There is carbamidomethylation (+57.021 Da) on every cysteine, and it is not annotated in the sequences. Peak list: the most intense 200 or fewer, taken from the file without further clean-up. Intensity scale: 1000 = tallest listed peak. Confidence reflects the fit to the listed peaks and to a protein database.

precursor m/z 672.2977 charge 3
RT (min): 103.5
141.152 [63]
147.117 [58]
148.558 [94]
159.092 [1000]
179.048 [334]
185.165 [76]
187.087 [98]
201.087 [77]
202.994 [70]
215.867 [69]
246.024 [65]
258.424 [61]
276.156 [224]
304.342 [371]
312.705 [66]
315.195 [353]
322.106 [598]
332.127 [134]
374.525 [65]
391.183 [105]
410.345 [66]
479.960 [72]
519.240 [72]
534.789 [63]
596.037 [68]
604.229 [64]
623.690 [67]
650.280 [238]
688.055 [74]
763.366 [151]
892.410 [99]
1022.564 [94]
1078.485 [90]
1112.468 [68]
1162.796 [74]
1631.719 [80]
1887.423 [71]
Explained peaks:
immonium W 159.09
y3-H2O^2 187.09
AE internal 201.09
y2 276.16
b3 332.13
y3 391.18
y4 519.24
y5 650.28
y6 763.37
y7 892.41
y8 1078.49
Possible identities:
#1 MAEYAEELWELMQDEK, probability 99%
Molecular formula: C88H131N19O31S2; Monoisotopic mass: 2013.8700 Da; Mass error: +0.6 ppm; Backbone bonds with an ion: 8 of 15; Order taken from the database: M1-E3, Y4-L8, E15-K16

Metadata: Enzymatic digestion was performed using trypsin. Acquisition was done on Q Exactive.